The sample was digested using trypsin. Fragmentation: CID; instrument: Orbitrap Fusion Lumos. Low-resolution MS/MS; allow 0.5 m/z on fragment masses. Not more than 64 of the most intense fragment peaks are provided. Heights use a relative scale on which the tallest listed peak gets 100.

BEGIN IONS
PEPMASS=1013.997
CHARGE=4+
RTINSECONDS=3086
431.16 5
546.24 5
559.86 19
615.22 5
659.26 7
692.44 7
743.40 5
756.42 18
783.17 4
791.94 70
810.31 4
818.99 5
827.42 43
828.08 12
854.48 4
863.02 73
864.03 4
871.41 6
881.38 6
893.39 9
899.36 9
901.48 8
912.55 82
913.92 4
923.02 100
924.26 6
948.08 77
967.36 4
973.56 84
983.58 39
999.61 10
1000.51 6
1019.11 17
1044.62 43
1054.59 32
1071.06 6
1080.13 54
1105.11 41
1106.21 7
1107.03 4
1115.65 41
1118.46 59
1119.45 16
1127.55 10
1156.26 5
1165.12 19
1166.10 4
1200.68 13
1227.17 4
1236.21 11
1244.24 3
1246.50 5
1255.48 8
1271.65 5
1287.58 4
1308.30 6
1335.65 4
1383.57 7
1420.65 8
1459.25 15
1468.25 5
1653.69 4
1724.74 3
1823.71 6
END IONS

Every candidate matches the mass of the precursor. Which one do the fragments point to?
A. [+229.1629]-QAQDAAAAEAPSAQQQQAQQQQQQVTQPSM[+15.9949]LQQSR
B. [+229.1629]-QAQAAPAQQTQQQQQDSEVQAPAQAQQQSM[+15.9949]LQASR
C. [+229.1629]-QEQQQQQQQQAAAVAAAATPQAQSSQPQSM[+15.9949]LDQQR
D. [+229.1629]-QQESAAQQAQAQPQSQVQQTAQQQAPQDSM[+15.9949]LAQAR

Candidate C.

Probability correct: 0.99
Fragment assignments: 431.16 -> y3; 546.24 -> y4; 559.86 -> y9^2; 615.22 -> b3; 659.26 -> y5; 743.40 -> b4; 756.42 -> b10^2; 791.94 -> b11^2; 810.31 -> y14^2; 827.42 -> b12^2; 854.48 -> b5-NH3; 863.02 -> b13^2; 871.41 -> b5; 893.39 -> y7; 912.55 -> b14^2; 923.02 -> y16^2; 948.08 -> b15^2; 973.56 -> y17^2; 983.58 -> b16^2; 999.61 -> b6; 1000.51 -> b6 iso1; 1019.11 -> b17^2; 1044.62 -> y19^2; 1054.59 -> b18^2; 1071.06 -> y20-H2O^2; 1080.13 -> y20^2; 1105.11 -> b19^2; 1115.65 -> y21^2; 1118.46 -> y9; 1119.45 -> y9 iso1; 1127.55 -> b7; 1165.12 -> y22^2; 1200.68 -> y23^2; 1227.17 -> y24-H2O^2; 1236.21 -> y24^2; 1244.24 -> b22-H2O^2; 1246.50 -> y10; 1255.48 -> b8; 1271.65 -> y25^2; 1308.30 -> b23-H2O^2; 1335.65 -> y26^2; 1383.57 -> b9; 1420.65 -> y12; 1459.25 -> b26-H2O^2; 1468.25 -> b26^2; 1653.69 -> b12; 1724.74 -> b13; 1823.71 -> b14